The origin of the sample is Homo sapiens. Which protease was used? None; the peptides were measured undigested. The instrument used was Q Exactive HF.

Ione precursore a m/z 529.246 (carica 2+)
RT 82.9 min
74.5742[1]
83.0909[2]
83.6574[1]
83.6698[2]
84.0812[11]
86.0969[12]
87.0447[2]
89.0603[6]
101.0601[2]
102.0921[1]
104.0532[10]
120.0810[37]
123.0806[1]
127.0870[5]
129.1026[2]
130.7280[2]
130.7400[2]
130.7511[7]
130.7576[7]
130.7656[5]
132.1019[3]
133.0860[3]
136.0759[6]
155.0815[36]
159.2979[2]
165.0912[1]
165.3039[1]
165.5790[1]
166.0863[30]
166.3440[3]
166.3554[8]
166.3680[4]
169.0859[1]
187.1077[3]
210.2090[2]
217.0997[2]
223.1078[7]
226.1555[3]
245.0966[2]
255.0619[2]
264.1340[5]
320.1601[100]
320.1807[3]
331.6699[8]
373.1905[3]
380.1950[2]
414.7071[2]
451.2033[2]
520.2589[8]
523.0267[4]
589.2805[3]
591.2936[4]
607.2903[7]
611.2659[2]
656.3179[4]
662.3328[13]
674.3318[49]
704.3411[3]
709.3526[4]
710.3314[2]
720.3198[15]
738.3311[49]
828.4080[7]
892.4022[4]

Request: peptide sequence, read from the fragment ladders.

Since the precursor at m/z 529.246 has charge 2+, its neutral mass is 1056.477 Da.

y series (read from the C-terminus; start 19.018, water plus a proton):
y1 166.0863: +147.0685 = F
y2 223.1078: +57.0215 = G
y3 320.1601: +97.0523 = P
y4 451.2033: +131.0432 = M
Subtract the last y ion from the whole peptide (MH+): 606.28 = residues left unassigned

b-ion ladder, read starting at the N-terminus, from a single proton (1.007):
b2 245.0966: +244.0893 = a gap consistent with D + E, or M(+15.99) + P
b3 373.1905: +128.0939 = K
b4 520.2589: +147.0684 = F
b5 607.2903: +87.0314 = S
b6 738.3311: +131.0408 = M
b8 892.4022: +154.0711 = a gap consistent with G + P
Between the last b ion and the whole peptide (MH+ - H2O): 147.07 = F

Partial sequence: [244.0893 Da]KFSMPGF.

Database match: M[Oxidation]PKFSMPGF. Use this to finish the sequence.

M[Oxidation]P weighs 244.088, for the gap of 244.0893.
Its calculated mass is 1056.477 Da, and the precursor gives 1056.477.

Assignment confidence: 0.99
Fragment assignments: y1+ at 166.0863; y2+ at 223.1078; y3+ at 320.1601; y4+ at 451.2033; b2+ at 245.0966; b3+ at 373.1905; b4+ at 520.2589; b5+ at 607.2903; b6+ at 738.3311; b8+ at 892.4022; b5-H2O+ at 589.2805; b6-CH4SO+ at 674.3318; b6-H2O+ at 720.3198; b8-CH4SO+ at 828.4080; a2+ at 217.0997; a6+ at 710.3314; internal-PG-CO at 127.0870; internal-PG at 155.0815; internal-PK at 226.1555; internal-PKFSM at 591.2936; Imm-K-NH3 at 84.0812; Imm-M at 104.0532; Imm-F at 120.0810